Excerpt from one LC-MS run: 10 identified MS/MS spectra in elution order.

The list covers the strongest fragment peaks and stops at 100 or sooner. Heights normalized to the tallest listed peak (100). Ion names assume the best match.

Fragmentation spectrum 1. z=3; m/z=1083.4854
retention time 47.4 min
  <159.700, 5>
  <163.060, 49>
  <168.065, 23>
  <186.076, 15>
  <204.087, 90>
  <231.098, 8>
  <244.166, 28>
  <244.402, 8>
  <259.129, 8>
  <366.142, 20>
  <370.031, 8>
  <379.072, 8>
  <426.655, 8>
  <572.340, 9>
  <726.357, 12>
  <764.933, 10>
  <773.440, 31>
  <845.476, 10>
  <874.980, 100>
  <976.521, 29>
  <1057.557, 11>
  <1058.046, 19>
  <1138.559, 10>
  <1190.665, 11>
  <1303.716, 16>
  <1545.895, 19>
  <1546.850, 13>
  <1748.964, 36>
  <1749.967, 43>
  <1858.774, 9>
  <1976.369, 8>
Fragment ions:
ion	m/z
oxonium HexNAc-2H2O	168.065
oxonium HexNAc-H2O	186.076
oxonium HexNAc	204.087
y2	244.166
oxonium HexHexNAc	366.142
y5	572.340
Y0^2+	773.440
y8	845.476
Y1^2+	874.980
y9	976.521
Y3^2+	1057.557
Y4^2+	1138.559
y11	1190.665
y12	1303.716
Y0	1545.895
Y1	1748.964
Y1 iso1	1749.967
Sequences that fit:
1) KN(HexNAc2Hex8)LTLMATTSQLPK	very likely
Monoisotopic mass: 3247.4410 Da
Taxon: Homo sapiens

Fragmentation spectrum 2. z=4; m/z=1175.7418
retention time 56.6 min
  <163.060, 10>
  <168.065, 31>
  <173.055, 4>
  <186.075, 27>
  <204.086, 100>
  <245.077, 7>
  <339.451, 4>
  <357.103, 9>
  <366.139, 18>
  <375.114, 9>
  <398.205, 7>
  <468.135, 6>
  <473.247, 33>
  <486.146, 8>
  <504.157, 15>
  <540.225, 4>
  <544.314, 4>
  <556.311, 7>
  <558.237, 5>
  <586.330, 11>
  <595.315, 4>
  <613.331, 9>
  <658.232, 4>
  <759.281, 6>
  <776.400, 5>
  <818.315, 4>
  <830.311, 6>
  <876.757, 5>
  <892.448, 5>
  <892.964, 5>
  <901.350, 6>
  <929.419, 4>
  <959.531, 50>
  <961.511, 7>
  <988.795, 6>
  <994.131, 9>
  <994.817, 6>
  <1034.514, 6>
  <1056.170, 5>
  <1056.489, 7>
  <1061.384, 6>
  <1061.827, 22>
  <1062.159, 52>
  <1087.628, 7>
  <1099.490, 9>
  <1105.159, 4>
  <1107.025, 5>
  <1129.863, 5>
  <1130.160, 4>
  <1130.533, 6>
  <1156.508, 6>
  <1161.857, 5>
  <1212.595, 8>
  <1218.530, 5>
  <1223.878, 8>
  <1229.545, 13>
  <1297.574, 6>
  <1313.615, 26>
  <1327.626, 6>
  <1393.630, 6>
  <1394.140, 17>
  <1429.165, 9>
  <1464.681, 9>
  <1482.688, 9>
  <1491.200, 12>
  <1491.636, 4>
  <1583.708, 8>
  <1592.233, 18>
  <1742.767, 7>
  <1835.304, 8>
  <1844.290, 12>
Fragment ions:
ion	m/z
oxonium HexNAc-2H2O	168.065
b2	173.055
oxonium HexNAc-H2O	186.075
oxonium HexNAc	204.086
int. DE	245.077
b4-H2O	357.103
oxonium HexHexNAc	366.139
b4	375.114
int. PGTAA	398.205
y4	473.247
b5-H2O	486.146
b5	504.157
y9^2+	544.314
int. PGTAAC(cam)	558.237
y5	586.330
b7	658.232
b8	759.281
b9	830.311
y15^2+	892.448
b10	901.350
y8	959.531
y27^3+	994.131
y17^2+	1034.514
b11	1061.384
y9	1087.628
Y0^3+	1161.857
Y1^3+	1229.545
y23^2+	1327.626
Sequences that fit:
1) DGSDEPGTAAC(cam)PN(HexNAc2Hex5)GSFHC(cam)TNTGYKPLYIPSNR	very likely
Monoisotopic mass: 4698.9484 Da
Taxon: Homo sapiens

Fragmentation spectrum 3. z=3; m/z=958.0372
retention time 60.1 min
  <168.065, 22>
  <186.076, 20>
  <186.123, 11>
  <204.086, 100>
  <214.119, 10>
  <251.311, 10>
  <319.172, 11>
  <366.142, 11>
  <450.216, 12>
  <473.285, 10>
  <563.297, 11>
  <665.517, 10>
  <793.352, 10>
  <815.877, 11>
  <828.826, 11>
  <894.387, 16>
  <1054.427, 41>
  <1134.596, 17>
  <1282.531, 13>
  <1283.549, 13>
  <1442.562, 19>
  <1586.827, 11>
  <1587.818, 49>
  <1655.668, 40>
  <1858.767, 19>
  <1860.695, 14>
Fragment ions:
ion	m/z
oxonium HexNAc-2H2O	168.065
oxonium HexNAc-H2O	186.076
a2	186.123
oxonium HexNAc	204.086
b2	214.119
y3	319.172
oxonium HexHexNAc	366.142
y4	450.216
y5	563.297
y7	793.352
y8	894.387
y9	1054.427
y11	1282.531
y12	1442.562
Y0	1655.668
Y1	1858.767
Sequences that fit:
1) N(HexNAc2Hex5)VC(cam)DIC(cam)TDDLMGSR	very likely
Monoisotopic mass: 2871.0978 Da
Taxon: Homo sapiens

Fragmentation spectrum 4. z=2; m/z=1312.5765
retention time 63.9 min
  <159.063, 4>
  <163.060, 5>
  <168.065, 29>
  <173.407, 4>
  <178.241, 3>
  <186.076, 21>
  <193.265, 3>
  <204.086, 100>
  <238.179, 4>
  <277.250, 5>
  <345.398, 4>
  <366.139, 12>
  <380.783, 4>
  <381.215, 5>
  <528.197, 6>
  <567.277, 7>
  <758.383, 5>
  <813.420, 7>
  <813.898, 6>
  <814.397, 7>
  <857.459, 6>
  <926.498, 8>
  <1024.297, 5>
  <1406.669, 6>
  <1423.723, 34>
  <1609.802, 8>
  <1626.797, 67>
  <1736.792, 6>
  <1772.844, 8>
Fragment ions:
ion	m/z
oxonium HexNAc-2H2O	168.065
oxonium HexNAc-H2O	186.076
oxonium HexNAc	204.086
oxonium HexHexNAc	366.139
y3	381.215
oxonium Hex2HexNAc	528.197
y5	567.277
b8	758.383
y7	813.420
Y1^2+	813.898
Y1^2+ iso1	814.397
b9	857.459
y8	926.498
Y0	1423.723
Y1	1626.797
Y1+Fuc	1772.844
Sequences that fit:
1) AGPN(HexNAc2Hex4Fuc1)GTLFVADAYK	very likely
Monoisotopic mass: 2623.1423 Da
Taxon: Homo sapiens

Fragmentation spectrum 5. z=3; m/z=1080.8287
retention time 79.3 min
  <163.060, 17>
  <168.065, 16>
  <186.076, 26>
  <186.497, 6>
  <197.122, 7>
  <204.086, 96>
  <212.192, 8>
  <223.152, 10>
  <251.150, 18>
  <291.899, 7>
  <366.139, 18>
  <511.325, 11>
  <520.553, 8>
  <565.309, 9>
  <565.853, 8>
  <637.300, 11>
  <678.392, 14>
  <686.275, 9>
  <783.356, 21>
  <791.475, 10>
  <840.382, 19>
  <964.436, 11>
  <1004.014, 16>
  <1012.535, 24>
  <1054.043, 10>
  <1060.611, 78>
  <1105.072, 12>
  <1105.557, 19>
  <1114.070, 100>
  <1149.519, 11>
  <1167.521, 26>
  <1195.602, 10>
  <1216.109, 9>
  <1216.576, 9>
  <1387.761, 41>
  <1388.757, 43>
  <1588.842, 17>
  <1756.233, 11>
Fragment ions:
ion	m/z
oxonium HexNAc-2H2O	168.065
oxonium HexNAc-H2O	186.076
oxonium HexNAc	204.086
a2	223.152
b2	251.150
oxonium HexHexNAc	366.139
y5	565.309
b6	637.300
y6	678.392
y7	791.475
b9	964.436
Y0^2+	1012.535
y10	1060.611
Y1^2+	1114.070
y13	1387.761
y13 iso1	1388.757
y15	1588.842
Sequences that fit:
1) HLN(HexNAc2Hex5)ASNPTEPATIIFTAAR	very likely
Monoisotopic mass: 3239.4716 Da
Taxon: Homo sapiens

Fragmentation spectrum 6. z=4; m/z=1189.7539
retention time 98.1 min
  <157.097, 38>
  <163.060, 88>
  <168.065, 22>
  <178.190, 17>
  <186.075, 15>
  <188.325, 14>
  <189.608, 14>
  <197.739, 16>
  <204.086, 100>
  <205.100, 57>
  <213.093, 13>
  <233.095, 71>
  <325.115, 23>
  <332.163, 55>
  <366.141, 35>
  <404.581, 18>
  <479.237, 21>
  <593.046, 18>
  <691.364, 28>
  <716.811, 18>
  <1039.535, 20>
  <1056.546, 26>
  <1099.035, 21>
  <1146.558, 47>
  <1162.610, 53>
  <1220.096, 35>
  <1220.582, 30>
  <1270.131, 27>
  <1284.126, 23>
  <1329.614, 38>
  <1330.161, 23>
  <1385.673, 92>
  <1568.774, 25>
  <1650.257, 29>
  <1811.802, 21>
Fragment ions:
ion	m/z
oxonium HexNAc-2H2O	168.065
oxonium HexNAc-H2O	186.075
oxonium HexNAc	204.086
a2	205.100
b2	233.095
b3	332.163
oxonium HexHexNAc	366.141
b4	479.237
y6	691.364
y9-NH3	1039.535
y9	1056.546
Y0^2+	1284.126
Y1^2+	1385.673
Sequences that fit:
1) TMVFPVMYLN(HexNAc2Hex11)ESVHIDKETASR	very likely
Monoisotopic mass: 4754.9958 Da
Taxon: Homo sapiens

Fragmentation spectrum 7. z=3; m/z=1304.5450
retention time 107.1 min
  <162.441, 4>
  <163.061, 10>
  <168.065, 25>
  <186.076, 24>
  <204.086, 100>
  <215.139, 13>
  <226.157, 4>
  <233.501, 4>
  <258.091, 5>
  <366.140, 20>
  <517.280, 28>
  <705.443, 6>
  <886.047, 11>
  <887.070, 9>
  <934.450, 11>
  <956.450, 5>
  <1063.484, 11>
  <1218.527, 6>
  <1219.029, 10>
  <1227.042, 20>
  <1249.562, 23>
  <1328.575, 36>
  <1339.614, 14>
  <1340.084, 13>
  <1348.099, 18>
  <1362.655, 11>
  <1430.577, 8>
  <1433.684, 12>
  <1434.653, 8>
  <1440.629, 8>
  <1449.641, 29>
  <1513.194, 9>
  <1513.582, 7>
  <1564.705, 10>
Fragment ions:
ion	m/z
oxonium HexNAc-2H2O	168.065
oxonium HexNAc-H2O	186.076
oxonium HexNAc	204.086
a2	215.139
int. PC(cam)	258.091
oxonium HexHexNAc	366.140
y4	517.280
y7	934.450
y8	1063.484
b20^2+	1218.527
b20^2+ iso1	1219.029
y20^2+	1227.042
y9	1249.562
Y0^2+	1348.099
y10	1362.655
y11	1433.684
Y1^2+	1449.641
y12	1564.705
Sequences that fit:
1) ELPGVC(cam)N(HexNAc2Hex5)ETMMALWEEC(cam)KPC(cam)LK	very likely
Monoisotopic mass: 3910.6213 Da
Taxon: Homo sapiens

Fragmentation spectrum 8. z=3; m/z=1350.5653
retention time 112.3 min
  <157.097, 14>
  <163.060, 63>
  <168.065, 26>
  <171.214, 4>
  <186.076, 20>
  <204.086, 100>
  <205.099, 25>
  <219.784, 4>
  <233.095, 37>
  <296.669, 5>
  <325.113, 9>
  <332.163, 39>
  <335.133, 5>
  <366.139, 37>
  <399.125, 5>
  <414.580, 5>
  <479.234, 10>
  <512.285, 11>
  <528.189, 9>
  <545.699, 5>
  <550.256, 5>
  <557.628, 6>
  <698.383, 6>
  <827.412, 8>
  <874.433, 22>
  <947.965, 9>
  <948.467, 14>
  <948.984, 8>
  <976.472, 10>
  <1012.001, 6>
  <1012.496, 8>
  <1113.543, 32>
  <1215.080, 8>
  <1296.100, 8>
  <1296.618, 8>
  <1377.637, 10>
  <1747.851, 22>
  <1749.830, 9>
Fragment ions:
ion	m/z
oxonium HexNAc-2H2O	168.065
oxonium HexNAc-H2O	186.076
oxonium HexNAc	204.086
a2	205.099
b2	233.095
b3	332.163
oxonium HexHexNAc	366.139
b4	479.234
y4	512.285
oxonium Hex2HexNAc	528.189
y6	698.383
y7	827.412
Y0^2+	1012.001
Y0^2+ iso1	1012.496
Y1^2+	1113.543
Y2^2+	1215.080
Y3^2+	1296.100
Sequences that fit:
1) TMVFPVMYLN(HexNAc2Hex10)ESVHIDK	very likely
Monoisotopic mass: 4048.6824 Da
Taxon: Homo sapiens

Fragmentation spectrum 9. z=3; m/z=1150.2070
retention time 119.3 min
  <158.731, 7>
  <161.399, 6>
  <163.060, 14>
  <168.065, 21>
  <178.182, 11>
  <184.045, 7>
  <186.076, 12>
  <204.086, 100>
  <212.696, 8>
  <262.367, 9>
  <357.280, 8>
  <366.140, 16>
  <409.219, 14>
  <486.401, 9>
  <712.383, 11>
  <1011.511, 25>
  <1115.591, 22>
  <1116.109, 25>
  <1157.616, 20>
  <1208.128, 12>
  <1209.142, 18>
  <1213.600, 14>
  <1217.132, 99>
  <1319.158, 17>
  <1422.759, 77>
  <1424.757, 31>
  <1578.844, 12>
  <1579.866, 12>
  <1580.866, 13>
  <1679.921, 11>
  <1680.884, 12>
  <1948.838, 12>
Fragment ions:
ion	m/z
oxonium HexNAc-2H2O	168.065
oxonium HexNAc-H2O	186.076
oxonium HexNAc	204.086
oxonium HexHexNAc	366.140
y3	409.219
Y0^2+	1115.591
Y1^2+	1217.132
y12	1422.759
y14	1578.844
y15	1679.921
Sequences that fit:
1) LN(HexNAc2Hex5)VSHTGVPLGEEYILVFSR selected as M+2	very likely
Monoisotopic mass: 3445.6022 Da
Taxon: Homo sapiens

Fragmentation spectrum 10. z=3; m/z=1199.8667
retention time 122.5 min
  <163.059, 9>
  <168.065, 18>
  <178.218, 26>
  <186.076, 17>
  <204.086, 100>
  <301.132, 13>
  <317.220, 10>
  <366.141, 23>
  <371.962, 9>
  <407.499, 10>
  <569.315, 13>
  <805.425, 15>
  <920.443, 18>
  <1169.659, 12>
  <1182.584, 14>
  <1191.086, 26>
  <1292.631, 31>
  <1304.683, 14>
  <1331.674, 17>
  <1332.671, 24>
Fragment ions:
ion	m/z
oxonium HexNAc-2H2O	168.065
oxonium HexNAc-H2O	186.076
oxonium HexNAc	204.086
b2	301.132
y3	317.220
oxonium HexHexNAc	366.141
y7	805.425
y8	920.443
Y0^2+	1191.086
Y1^2+	1292.631
y12	1304.683
Sequences that fit:
1) YHYN(HexNAc2Hex5)ASLLDGTLLDSTWNLGK	very likely
Monoisotopic mass: 3596.5928 Da
Taxon: Homo sapiens

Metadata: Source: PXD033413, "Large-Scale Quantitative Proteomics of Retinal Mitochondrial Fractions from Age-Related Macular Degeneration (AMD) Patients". The sample was obtained from Homo sapiens. Conditions of this sample: material: retinal pigment epithelium, organelle-enriched fraction; clinical group: early AMD (Minnesota Grading System stage 2). The peptides come from proteins digested with trypsin. The mass spectrometer was Orbitrap Fusion Lumos.